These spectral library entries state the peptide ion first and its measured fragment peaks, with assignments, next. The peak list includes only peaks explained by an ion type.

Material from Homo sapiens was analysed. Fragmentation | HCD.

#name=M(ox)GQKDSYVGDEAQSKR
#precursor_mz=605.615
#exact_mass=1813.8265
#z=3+
- 136.076, 298 (Imm-Y)
- 145.061, 16 (internal-GD-CO)
- 173.056, 40 (internal-GD)
- 175.119, 134 (y1)
- 177.069, 22 (a2)
- 205.065, 28 (b2)
- 223.108, 17 (internal-SY-CO)
- 245.077, 29 (internal-DE)
- 250.651, 16 (y4-H2O++)
- 251.104, 21 (internal-SY)
- 259.656, 15 (y4++)
- 269.125, 17 (b3-CH4SO)
- 272.125, 33 (internal-VGD)
- 286.188, 12 (y2-NH3)
- 295.174, 71 (y5++)
- 302.098, 33 (internal-GDE)
- 303.214, 32 (y2)
- 332.142, 29 (b6++)
- 333.122, 70 (b3)
- 344.194, 12 (internal-QSK)
- 350.690, 72 (y6-H2O++)
- 359.695, 44 (y6++)
- 373.134, 13 (internal-GDEA)
- 373.219, 21 (y3-NH3)
- 390.246, 143 (y3)
- 404.669, 19 (b7-H2O++)
- 408.697, 16 (y7-NH3++)
- 413.674, 20 (b7++)
- 417.210, 83 (y7++)
- 445.719, 131 (y8++)
- 461.216, 13 (b4)
- 463.209, 17 (b8++)
- 494.228, 27 (internal-KDSY)
- 495.254, 50 (y9++)
- 500.293, 13 (y4-H2O)
- 501.277, 44 (y4-NH3)
- 518.305, 224 (y4)
- 549.232, 34 (b10++)
- 572.314, 25 (y5-NH3)
- 576.245, 64 (b5)
- 584.283, 22 (precursor-CH4SO+++)
- 584.615, 30 (precursor-CH4SO+++ isotope)
- 589.341, 293 (y5)
- 599.277, 15 (b6-CH4SO)
- 645.266, 55 (b6-H2O)
- 663.277, 218 (b6)
- 677.815, 26 (y12++)
- 700.372, 67 (y6-H2O)
- 701.365, 21 (y6-NH3)
- 718.384, 210 (y6)
- 733.349, 13 (y13-NH3++)
- 741.861, 32 (y13++)
- 762.342, 102 (b7-CH4SO)
- 797.383, 17 (y14-NH3++)
- 798.344, 71 (a7)
- 808.330, 77 (b7-H2O)
- 816.385, 22 (y7-NH3)
- 826.340, 336 (b7)
- 833.411, 168 (y7)
- 861.410, 25 (b8-CH4SO)
- 872.424, 68 (y8-H2O)
- 873.406, 58 (y8-NH3)
- 890.432, 999 (y8)
- 897.412, 12 (a8)
- 925.409, 42 (b8)
- 964.416, 13 (b9-H2O)
- 989.501, 134 (y9)
- 1033.457, 22 (b10-CH4SO)
- 1097.458, 39 (b10)
- 1239.591, 12 (y11)
- 1354.619, 13 (y12)
$$$$
P(correct): 99%

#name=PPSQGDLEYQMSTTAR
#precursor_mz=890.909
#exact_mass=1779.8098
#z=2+
- 101.071, 154 (Imm-Q)
- 104.053, 54 (Imm-M)
- 136.076, 117 (Imm-Y)
- 157.097, 159 (internal-PS-CO)
- 157.109, 47 (y1-H2O)
- 167.082, 44 (internal-PS-H2O)
- 167.118, 130 (a2)
- 175.110, 45 (internal-TT-CO)
- 175.119, 722 (y1)
- 185.092, 269 (internal-PS)
- 195.113, 172 (b2)
- 203.103, 46 (internal-TT)
- 216.098, 156 (internal-SQ)
- 246.156, 165 (y2)
- 282.145, 284 (b3)
- 286.140, 148 (internal-GDL)
- 295.139, 128 (internal-PSQ-H2O)
- 313.150, 60 (internal-PSQ)
- 347.203, 92 (y3)
- 382.209, 62 (a4)
- 388.146, 101 (internal-SQGD)
- 392.194, 50 (b4-H2O)
- 410.203, 244 (b4)
- 448.251, 149 (y4)
- 485.199, 222 (internal-PSQGD)
- 535.285, 388 (y5)
- 582.251, 450 (b6)
- 598.286, 56 (internal-PSQGDL)
- 666.323, 446 (y6)
- 695.337, 115 (b7)
- 741.338, 122 (y13-H2O++)
- 794.383, 473 (y7)
- 806.367, 42 (b8-H2O)
- 824.376, 330 (b8)
- 833.376, 59 (y15-H2O++)
- 833.877, 125 (y15-NH3++)
- 842.385, 999 (y15++)
- 881.907, 257 (precursor-H2O++)
- 882.406, 366 (precursor-NH3++)
- 957.446, 929 (y8)
- 1086.487, 604 (y9)
- 1115.503, 94 (b10)
- 1199.572, 852 (y10)
- 1246.533, 44 (b11)
- 1297.582, 45 (y11-NH3)
- 1314.602, 178 (y11)
- 1371.621, 701 (y12)
- 1482.644, 46 (y13-NH3)
- 1483.645, 54 (y13-NH3 isotope)
- 1499.679, 199 (y13)
- 1569.675, 41 (y14-NH3)
- 1586.708, 454 (y14)
- 1683.771, 266 (y15)
$$$$
P(correct): 99%